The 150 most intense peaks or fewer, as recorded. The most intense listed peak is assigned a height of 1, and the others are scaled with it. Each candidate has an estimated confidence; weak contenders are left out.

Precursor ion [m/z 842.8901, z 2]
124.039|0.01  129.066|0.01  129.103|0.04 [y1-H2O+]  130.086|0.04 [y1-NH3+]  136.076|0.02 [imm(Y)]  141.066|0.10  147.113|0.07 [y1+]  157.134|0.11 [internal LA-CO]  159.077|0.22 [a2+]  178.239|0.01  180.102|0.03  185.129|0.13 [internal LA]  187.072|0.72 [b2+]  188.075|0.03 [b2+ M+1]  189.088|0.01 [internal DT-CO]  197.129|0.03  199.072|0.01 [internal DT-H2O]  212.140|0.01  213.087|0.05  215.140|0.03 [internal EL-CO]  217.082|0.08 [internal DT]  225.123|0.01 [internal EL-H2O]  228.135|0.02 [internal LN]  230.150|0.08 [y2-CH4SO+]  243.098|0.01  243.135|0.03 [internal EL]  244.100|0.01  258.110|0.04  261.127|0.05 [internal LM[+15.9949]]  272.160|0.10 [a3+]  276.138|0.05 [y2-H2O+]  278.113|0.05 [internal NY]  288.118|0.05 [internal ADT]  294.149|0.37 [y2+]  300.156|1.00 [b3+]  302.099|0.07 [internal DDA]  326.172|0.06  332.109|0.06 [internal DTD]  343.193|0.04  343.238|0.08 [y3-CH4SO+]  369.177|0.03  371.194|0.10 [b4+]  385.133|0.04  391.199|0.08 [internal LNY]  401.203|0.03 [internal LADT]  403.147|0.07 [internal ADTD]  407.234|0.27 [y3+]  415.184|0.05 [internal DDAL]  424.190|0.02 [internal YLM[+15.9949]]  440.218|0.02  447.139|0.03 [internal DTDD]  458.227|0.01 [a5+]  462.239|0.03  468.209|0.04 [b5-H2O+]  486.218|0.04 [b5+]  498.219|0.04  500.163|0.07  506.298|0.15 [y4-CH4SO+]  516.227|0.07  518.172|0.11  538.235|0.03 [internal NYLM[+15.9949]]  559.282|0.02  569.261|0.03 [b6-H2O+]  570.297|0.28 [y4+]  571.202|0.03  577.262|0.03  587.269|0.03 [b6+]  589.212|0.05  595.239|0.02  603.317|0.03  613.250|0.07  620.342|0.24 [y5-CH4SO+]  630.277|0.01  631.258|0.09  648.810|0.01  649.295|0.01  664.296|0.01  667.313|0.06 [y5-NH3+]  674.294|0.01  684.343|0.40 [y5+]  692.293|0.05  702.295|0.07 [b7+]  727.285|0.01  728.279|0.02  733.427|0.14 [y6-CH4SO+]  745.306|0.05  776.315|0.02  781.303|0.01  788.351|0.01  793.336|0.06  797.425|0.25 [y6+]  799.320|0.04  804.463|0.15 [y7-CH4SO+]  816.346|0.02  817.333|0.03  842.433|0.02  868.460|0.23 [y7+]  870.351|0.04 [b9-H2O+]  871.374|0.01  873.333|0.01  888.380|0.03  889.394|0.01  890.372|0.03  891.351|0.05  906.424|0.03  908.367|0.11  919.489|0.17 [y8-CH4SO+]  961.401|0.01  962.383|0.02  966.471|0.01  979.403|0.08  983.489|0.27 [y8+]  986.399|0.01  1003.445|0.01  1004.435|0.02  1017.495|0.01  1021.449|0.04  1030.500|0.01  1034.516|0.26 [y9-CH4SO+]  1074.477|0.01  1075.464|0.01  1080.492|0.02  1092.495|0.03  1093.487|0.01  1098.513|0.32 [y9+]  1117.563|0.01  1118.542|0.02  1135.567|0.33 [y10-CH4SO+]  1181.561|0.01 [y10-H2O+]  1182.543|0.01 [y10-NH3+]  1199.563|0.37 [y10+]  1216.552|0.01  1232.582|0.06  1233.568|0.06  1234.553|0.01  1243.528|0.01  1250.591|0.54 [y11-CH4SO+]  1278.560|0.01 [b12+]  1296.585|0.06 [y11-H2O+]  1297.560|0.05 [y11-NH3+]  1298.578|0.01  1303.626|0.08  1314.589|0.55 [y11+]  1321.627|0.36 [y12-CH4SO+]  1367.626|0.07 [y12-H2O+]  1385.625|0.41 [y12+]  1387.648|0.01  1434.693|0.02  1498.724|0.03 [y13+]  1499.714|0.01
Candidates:
  GELADTDDALNYLM[+15.9949]K (prob. 0.99)
Theoretical neutral mass: 1683.7662 Da | Error: -0.3 ppm | Intensity explained: 81% | Cleavages seen: 13 of 14 | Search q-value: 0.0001 | Protein: UDP-glucose:glycoprotein glucosyltransferase (LOC113492729, A0A7E5VCZ8) | Location: 681-695 | Precursor neutral mass: 1683.766 Da | Residues the ladder does not order: G1-E2

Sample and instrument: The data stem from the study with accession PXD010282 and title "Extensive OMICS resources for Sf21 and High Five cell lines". The study's record names Spodoptera frugiperda and Trichoplusia ni. Experimental condition: strain: High Five; material: cells; extract: tryptic peptides, high pH reversed-phase prefractionated; method: MaxQuant Andromeda peak list, HCD FTMS. Digestion: trypsin. Note that fragments of known charge are reported as if singly charged.